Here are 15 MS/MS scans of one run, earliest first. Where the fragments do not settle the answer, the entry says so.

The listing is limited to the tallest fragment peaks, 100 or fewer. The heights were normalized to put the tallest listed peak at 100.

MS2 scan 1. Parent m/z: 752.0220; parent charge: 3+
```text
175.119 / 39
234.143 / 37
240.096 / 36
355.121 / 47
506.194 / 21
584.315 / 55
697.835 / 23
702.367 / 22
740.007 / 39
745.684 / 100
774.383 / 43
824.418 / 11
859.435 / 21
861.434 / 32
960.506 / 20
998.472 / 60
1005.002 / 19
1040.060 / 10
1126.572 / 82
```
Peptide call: EQDYAVHHGQQVEQQEISK isolated at M+1
Conf.: 0.90
Source protein: Substrate or modulator of FtsH-mediated proteolysis (yccA, Q88FU2)
Assigned peaks: 745.684 = precursor-H2O^3, 998.472 = y17^2, 355.121 = b3-H2O, 774.383 = y13^2, 234.143 = y2, 240.096 = b2-H2O, 861.434 = y7, 859.435 = y15^2, 960.506 = y8

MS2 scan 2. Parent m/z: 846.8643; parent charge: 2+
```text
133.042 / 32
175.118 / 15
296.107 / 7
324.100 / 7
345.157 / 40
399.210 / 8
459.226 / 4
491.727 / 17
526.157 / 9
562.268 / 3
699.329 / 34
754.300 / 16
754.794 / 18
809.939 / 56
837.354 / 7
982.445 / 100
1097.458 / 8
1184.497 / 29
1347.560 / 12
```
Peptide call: LAC(cam)YSDPADHYSHR isolated at M+1
Conf.: 0.99
Source protein: Stringent starvation protein A (sspA, Q88N92)
Assigned peaks: 982.445 = y8, 345.157 = b3, 699.329 = y5, 133.042 = immonium C(cam), 1184.497 = y10, 491.727 = y8^2, 754.300 = y12^2, 175.118 = y1, 1347.560 = y11, 526.157 = internal C(cam)YSD, 1097.458 = y9, 399.210 = y3, 837.354 = precursor-H2O^2, 324.100 = internal C(cam)Y, 296.107 = internal C(cam)Y-CO, 562.268 = y4

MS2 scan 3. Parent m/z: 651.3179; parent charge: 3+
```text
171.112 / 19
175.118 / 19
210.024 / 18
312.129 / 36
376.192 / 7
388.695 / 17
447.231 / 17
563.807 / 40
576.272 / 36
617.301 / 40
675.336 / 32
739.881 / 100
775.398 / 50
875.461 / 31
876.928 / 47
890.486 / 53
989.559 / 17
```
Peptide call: TPGSSMHIHQSLVEAGSGR isolated at M+1
Conf.: 0.90
Source protein: Glutamine synthetase (PP_4399, Q88EQ4)
Assigned peaks: 876.928 = y17^2, 617.301 = y18^3, 576.272 = y6, 675.336 = y7, 875.461 = y9, 175.118 = y1, 171.112 = a2, 447.231 = y5, 376.192 = y4

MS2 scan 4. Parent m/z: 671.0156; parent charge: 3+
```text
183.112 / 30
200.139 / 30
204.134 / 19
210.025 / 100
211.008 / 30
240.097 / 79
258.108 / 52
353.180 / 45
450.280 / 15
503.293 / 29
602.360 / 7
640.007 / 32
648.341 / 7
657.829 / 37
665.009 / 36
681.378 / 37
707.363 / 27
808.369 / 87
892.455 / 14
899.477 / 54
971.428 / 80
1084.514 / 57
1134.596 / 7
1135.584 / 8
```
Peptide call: QVEQLVN(deam)GDKPVDAEALGK
Conf.: 0.85
Source protein: Imelysin-like domain-containing protein (PP_0909, Q88PE1)
Assigned peaks: 899.477 = y9, 657.829 = y13^2, 665.009 = precursor-H2O^3, 200.139 = a2, 707.363 = y14^2, 204.134 = y2, 892.455 = y17^2

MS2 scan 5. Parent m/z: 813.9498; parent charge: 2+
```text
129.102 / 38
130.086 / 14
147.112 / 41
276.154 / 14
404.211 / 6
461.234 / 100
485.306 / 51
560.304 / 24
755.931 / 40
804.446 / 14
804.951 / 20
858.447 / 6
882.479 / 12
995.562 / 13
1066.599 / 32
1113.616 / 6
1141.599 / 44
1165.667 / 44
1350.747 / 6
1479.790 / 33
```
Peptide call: DALRAQVGALAVGGAEK isolated at M+1
Conf.: 0.99
Source protein: ATP synthase subunit b (atpF, Q88BX0)
Assigned peaks: 461.234 = y5, 1165.667 = b12, 147.112 = y1, 755.931 = y16^2, 129.102 = y1-H2O, 1479.790 = b16, 1066.599 = b11, 560.304 = y6, 804.951 = precursor-H2O^2 M+1, 130.086 = y1-NH3, 276.154 = y2, 804.446 = precursor-H2O^2, 995.562 = b10, 882.479 = b9, 1350.747 = b15, 404.211 = y4

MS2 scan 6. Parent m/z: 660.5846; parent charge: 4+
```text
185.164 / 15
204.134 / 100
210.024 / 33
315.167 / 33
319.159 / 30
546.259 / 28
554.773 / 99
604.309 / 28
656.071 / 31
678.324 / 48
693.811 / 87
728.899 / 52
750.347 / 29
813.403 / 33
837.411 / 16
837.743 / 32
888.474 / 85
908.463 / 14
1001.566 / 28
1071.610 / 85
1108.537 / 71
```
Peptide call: KADGFIREC(cam)HGDIHLGNATLIDGK isolated at M+2
Conf.: 0.90
Source protein: Aminoglycoside phosphotransferase domain-containing protein (E6B08_04420, A0A4D6X7Z1)
Assigned peaks: 204.134 = y2, 693.811 = b12^2, 888.474 = y9, 315.167 = b3, 813.403 = y22^3, 319.159 = y3, 750.347 = b13^2, 1001.566 = y10, 546.259 = b14^3

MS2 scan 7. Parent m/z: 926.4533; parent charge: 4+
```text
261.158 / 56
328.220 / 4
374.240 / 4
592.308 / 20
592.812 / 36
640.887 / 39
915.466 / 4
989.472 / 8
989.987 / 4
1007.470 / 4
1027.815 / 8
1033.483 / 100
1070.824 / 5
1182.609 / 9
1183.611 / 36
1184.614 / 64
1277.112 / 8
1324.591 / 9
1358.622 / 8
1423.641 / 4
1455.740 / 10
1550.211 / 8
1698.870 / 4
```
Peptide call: IFITQPGTQYAETC(cam)IAYC(cam)KPGEEKPDDTAVGLK isolated at M+2
Conf.: 0.60
Assigned peaks: 1033.483 = y28^3, 261.158 = b2, 1455.740 = y14, 989.472 = y18^2, 915.466 = y9, 374.240 = b3

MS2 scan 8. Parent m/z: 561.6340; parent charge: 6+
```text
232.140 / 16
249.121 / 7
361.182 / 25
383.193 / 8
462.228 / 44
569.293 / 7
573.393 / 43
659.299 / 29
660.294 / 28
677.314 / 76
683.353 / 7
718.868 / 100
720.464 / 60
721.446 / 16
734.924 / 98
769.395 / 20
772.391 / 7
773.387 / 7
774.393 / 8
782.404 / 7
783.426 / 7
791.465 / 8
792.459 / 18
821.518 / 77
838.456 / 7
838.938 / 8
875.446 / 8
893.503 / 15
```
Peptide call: VNKVTEGRPHVVDMIKNDEVSLIINTTEGR isolated at M+1
Conf.: 0.50
Also possible: VN(deam)KVTEGRPHVVDMIKNDEVSLIINTTEGR [0.05]
Assigned peaks (top candidate): 677.314 = y6, 462.228 = y4, 659.299 = y6-H2O, 660.294 = y6-NH3, 361.182 = y3, 232.140 = y2, 893.503 = b16-H2O^2, 774.393 = y7-NH3 M+1, 683.353 = y18^3, 773.387 = y7-NH3, 838.456 = b15^2, 772.391 = y7-H2O

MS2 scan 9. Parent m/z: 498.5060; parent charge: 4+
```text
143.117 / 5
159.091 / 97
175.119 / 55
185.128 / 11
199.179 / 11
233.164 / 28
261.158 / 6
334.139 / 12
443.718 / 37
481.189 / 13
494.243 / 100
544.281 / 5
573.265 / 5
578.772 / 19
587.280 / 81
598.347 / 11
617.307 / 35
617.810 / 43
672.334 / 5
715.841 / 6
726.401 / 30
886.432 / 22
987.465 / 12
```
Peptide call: IFDALSGLWTC(cam)GAGHTRK isolated at M+1
Conf.: 0.90
Source protein: Omega-amino acid--pyruvate aminotransferase (PP_0596, Q88Q98)
Assigned peaks: 494.243 = y9^2, 159.091 = immonium W, 587.280 = y10^2, 443.718 = y8^2, 726.401 = y7, 233.164 = a2, 886.432 = y8, 578.772 = y10-NH3^2, 334.139 = internal FDA, 987.465 = y9, 185.128 = internal AL, 598.347 = y5, 261.158 = b2, 715.841 = y13^2, 672.334 = y12^2

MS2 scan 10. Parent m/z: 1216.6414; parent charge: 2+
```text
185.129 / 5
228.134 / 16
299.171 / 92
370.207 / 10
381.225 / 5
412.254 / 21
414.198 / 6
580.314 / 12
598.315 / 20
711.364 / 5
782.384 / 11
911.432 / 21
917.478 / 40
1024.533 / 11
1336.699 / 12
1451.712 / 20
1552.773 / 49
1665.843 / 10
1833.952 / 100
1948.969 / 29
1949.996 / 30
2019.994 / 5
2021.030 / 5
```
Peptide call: ALNLADPALTDAQLIEAMAQHPK isolated at M+1
Conf.: 0.99
Source protein: Arsenate reductase (yfgD, Q88MC8)
Assigned peaks: 1833.952 = y17, 299.171 = b3, 1552.773 = y14, 917.478 = y17^2, 1948.969 = y18, 911.432 = y8, 412.254 = b4, 598.315 = b6, 1451.712 = y13, 228.134 = internal LN, 580.314 = y5, 1336.699 = y12, 1024.533 = y9, 782.384 = y7, 1665.843 = y15, 414.198 = internal NLAD, 2019.994 = y19, 185.129 = b2, 381.225 = y3, 711.364 = y6

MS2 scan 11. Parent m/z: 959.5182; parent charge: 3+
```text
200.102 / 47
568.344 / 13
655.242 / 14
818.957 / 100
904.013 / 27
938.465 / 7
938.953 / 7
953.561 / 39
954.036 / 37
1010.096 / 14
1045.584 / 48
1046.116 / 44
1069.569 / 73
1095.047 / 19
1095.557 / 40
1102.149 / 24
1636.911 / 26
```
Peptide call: EQDNWLAIVGIPLTQKPGTAVLNQGGR isolated at M+1
Conf.: 0.60
Assigned peaks: 818.957 = y16^2, 1069.569 = y11, 953.561 = y19^2, 904.013 = y18^2, 1636.911 = y16, 1102.149 = y22^2, 1010.096 = y20^2, 655.242 = b5-H2O, 568.344 = internal PLTQK

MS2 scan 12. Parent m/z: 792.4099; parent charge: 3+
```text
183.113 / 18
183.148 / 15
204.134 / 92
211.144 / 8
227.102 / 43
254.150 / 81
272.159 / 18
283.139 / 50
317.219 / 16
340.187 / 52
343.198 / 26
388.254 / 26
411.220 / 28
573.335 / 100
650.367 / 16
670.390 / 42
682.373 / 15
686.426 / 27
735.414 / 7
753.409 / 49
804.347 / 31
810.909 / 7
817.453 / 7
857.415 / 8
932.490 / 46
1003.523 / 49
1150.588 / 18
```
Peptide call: VTAAPELAPGQSTFADMLGQAIGK isolated at M+2
Conf.: 0.70
Also possible: ATVAPELAPGQSTFADMLGQAIGK isolated at M+2 [0.30]
Assigned peaks (top candidate): 573.335 = y6, 204.134 = y2, 254.150 = b3-H2O, 340.187 = internal PEL, 283.139 = internal PGQ, 753.409 = b8, 1003.523 = y10, 932.490 = y9, 227.102 = internal PE, 411.220 = internal APEL, 686.426 = y7, 388.254 = y4, 343.198 = b4, 183.113 = b2-H2O, 1150.588 = y11, 272.159 = b3, 317.219 = y3, 682.373 = b7, 810.909 = y16^2, 817.453 = y8, 735.414 = b8-H2O

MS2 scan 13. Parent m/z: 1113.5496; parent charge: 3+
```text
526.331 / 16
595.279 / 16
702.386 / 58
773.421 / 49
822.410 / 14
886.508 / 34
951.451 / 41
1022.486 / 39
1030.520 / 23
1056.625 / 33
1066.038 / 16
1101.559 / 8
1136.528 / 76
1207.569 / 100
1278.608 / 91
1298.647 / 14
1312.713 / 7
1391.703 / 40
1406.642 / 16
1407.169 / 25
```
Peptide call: GLKQVTDTGAIDKMLDEMLAANAEQVEQYR isolated at M+1
Conf.: 0.90
Source protein: Aspartyl/glutamyl-tRNA(Asn/Gln) amidotransferase subunit B (gatB, Q88PC0)
Assigned peaks: 1207.569 = y10, 1278.608 = y11, 1136.528 = y9, 951.451 = y7, 1391.703 = y12, 1022.486 = y8, 1030.520 = b19^2, 1066.038 = b20^2, 526.331 = b5, 1406.642 = y25^2, 595.279 = y4, 822.410 = y6, 1101.559 = b21^2

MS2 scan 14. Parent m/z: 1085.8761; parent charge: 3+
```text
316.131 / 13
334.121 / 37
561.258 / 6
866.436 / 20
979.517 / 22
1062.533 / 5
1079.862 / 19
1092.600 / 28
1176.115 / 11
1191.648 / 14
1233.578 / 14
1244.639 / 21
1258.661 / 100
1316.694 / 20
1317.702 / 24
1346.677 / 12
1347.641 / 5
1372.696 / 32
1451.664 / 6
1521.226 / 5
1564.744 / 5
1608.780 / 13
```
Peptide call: SQEEFFHTFNALLEGGQQVILTSDRYPK isolated at M+1
Conf.: 0.50
Also possible: SQEEFFHTFNALLEGGQ(deam)QVILTSDRYPK [0.05]
Assigned peaks (top candidate): 1092.600 = y9, 1317.702 = y23^2, 979.517 = y8, 866.436 = y7, 1079.862 = precursor-NH3^3, 1451.664 = b12, 1564.744 = b13

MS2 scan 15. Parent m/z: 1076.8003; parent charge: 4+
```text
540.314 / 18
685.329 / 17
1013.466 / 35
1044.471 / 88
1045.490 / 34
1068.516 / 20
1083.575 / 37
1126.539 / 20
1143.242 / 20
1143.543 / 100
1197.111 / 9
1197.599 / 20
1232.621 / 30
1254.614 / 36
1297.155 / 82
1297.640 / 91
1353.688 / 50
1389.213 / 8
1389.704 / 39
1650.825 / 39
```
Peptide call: LNTTLKTESVVAGQAPQVDEELVETPWLQIDNVFYEAR isolated at M+1
Conf.: 0.55
Assigned peaks: 1650.825 = y13, 1254.614 = y10, 1013.466 = y8, 685.329 = y5

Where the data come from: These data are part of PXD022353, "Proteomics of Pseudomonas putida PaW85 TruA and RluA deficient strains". This sample is of Pseudomonas putida KT2440 origin. The protein sample was treated with trypsin for digestion. The data come from LTQ Orbitrap XL.